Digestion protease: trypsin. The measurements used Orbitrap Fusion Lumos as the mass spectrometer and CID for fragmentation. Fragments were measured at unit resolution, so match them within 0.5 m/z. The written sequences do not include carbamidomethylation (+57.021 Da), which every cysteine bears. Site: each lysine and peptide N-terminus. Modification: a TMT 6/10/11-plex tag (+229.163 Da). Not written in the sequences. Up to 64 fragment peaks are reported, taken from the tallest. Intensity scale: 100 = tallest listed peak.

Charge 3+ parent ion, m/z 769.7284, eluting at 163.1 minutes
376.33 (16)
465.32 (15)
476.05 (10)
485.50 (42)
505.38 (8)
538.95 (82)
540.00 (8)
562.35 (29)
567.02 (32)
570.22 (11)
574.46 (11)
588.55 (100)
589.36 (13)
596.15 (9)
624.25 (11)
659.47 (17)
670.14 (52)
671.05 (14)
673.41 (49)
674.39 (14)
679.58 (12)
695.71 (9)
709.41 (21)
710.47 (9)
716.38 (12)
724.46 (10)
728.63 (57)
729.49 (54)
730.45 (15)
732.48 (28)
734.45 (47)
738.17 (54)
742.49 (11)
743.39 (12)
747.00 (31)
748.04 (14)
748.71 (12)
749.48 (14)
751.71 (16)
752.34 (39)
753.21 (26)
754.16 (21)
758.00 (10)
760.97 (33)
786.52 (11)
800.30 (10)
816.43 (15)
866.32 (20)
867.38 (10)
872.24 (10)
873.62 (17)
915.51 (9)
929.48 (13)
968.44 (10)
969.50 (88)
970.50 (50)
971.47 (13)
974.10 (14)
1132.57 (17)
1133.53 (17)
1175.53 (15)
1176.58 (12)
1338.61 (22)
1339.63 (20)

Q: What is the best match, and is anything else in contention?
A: QDSQGALM(+15.99)VYPYFGEK
Confidence: 99%
Competing matches: nothing close

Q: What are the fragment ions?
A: 376.33 = y1, 485.50 = y6++, 505.38 = y2, 538.95 = b8++, 562.35 = y3, 567.02 = y7++, 588.55 = b9++, 670.14 = b10++, 709.41 = y4, 710.47 = y4 iso1, 816.43 = b6, 873.62 = b13++, 929.48 = b7, 969.50 = y6, 970.50 = y6 iso1, 1132.57 = y7, 1175.53 = b9, 1176.58 = b9 iso1, 1338.61 = b10, 1339.63 = b10 iso1